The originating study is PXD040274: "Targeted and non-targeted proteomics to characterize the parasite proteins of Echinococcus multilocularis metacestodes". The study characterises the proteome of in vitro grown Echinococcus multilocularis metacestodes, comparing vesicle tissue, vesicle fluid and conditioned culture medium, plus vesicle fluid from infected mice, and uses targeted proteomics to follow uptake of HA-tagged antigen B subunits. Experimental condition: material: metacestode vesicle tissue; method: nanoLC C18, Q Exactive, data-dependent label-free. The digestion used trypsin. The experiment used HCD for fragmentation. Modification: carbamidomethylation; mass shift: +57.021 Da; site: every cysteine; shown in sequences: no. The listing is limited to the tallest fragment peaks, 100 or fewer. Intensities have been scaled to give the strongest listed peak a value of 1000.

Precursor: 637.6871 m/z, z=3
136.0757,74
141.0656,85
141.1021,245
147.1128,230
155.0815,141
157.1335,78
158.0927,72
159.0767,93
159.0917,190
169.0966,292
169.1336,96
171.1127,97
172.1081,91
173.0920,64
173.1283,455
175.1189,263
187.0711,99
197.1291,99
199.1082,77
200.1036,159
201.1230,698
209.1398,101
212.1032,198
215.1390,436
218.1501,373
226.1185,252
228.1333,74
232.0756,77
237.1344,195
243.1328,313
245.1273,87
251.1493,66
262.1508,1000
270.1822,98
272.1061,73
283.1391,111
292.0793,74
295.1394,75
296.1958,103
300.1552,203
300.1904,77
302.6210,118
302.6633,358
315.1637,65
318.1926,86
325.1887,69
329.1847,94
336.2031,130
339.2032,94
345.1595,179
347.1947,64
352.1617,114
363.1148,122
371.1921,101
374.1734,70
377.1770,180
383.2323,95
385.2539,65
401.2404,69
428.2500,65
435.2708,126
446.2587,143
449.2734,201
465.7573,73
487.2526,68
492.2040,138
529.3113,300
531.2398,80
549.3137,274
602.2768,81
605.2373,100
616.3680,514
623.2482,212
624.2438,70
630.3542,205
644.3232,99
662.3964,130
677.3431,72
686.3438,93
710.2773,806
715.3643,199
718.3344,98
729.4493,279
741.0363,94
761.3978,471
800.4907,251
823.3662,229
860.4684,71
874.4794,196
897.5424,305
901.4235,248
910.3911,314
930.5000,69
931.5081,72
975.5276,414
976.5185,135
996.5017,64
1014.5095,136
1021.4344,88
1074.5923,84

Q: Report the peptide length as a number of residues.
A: 19 residues long.

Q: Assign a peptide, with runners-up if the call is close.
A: ADIATDKADLPAIGLVEAK (prob. 0.99)

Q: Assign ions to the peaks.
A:
- y_2-NH3, 201.1230
- y_6, 616.3680
- y_2, 218.1501
- y_9, 897.5424
- y_7, 729.4493
- y_8, 800.4907
- b_9, 901.4235
- y_1, 147.1128
- b_3, 300.1552
- y_9(2+), 449.2734
- b_7, 715.3643
- y_4, 446.2587
- b_10, 1014.5095
- b_4, 371.1921
- b_2, 187.0711
- internal GLV, 270.1822
- y_3-H2O, 329.1847
- internal PAIG, 339.2032
- a_2, 159.0767
- internal DKA, 315.1637
- y_4-H2O, 428.2500
- b_10-H2O, 996.5017
- y_3, 347.1947
Probable second peptide in the scan: LEMCALGPQSLSMDDSR (3+), giving y_1 175.1189, b_2 243.1328, y_2 262.1508, b_3 374.1734, y_3 377.1770, y_4 492.2040, b_5 605.2373, y_5 623.2482, y_6 710.2773, y_7 823.3662, y_8 910.3911